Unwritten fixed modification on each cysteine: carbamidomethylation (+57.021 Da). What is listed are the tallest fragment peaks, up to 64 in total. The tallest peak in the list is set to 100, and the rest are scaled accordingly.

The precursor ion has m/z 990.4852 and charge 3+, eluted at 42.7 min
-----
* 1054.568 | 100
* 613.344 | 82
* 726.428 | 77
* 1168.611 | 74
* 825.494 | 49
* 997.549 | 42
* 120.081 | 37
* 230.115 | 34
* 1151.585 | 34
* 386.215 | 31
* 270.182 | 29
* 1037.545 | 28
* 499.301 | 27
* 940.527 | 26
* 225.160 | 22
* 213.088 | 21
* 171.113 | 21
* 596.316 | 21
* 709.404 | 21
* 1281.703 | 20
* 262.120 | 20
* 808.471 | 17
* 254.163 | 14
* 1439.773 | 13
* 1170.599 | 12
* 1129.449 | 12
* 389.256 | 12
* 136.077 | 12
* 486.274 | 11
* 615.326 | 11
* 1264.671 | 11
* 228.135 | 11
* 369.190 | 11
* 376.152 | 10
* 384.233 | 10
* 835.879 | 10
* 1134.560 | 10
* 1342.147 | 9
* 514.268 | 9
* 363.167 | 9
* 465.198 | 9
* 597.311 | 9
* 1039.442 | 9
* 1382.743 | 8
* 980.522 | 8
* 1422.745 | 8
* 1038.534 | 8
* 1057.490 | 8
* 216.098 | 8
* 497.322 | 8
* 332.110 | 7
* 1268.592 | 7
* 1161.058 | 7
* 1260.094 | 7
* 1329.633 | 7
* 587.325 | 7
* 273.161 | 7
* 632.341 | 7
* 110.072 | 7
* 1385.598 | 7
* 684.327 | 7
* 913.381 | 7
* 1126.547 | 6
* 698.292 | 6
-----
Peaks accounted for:
mz,ion
230.115,y2 +PN
386.215,y3 +R
499.301,y4 +L
613.344,y5 +N
726.428,y6 +I
825.494,y7 +V
940.527,y8 +D
997.549,y9 +G
1054.568,y10 +G
1168.611,y11 +N
1281.703,y12 +L
1382.743,y13 +T
1439.773,y14 +G
171.113,b2 +IG
270.182,b3 +V
632.341,b6 +FNT
1329.633,b14
213.088,y2-NH3
369.190,y3-NH3
596.316,y5-NH3
709.404,y6-NH3
808.471,y7-NH3
980.522,y9-NH3
1037.545,y10-NH3
1151.585,y11-NH3
1264.671,y12-NH3
1422.745,y14-NH3
1161.058,y24-NH3++
1268.592,y26-NH3++
1342.147,y27-NH3++
514.268,b5-NH3
835.879,b18-H2O++
216.098,NT internal
228.135,LN internal
254.163,RP internal
262.120,FN internal
363.167,FNT internal
497.322,INLR internal
110.072,immonium H
120.081,immonium F
Best hit: IGVFNTSGGSHSGQNSGTLNGGDVINLRPN [very high]
Mods: none; Molecular formula: C123H197N41O45; Monoisotopic mass: 2968.4387 Da; Precursor mass error: -1.7 ppm; Backbone bonds with an ion: 17 of 29; Protein match: Ras-related protein Rab-23 (RAB23, Q9ULC3); Location: 191-220; Organism: Homo sapiens; Precursor neutral mass: 2968.434 Da; Residues whose order the peaks leave open: I1-G2, F4-T6, S7-Q14, N15-S16, P29-N30

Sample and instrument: Sampled organism(s): Homo sapiens. Fragmented by HCD.